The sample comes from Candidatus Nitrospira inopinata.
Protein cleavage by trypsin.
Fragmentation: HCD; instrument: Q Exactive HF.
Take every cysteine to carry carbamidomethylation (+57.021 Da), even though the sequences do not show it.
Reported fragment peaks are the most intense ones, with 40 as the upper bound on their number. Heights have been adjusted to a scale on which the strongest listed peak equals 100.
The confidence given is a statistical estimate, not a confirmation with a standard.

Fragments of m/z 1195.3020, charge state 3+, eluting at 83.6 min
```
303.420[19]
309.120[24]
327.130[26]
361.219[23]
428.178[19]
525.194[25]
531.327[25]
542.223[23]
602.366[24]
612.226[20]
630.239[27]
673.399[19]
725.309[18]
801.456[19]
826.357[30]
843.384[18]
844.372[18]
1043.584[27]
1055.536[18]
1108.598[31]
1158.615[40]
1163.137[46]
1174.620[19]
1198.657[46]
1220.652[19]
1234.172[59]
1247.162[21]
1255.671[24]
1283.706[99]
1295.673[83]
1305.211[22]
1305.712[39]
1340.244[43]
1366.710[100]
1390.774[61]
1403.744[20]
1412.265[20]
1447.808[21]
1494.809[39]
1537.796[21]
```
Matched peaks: nothing assigned
Rank 1: unidentified
Observed mass: 3582.884 Da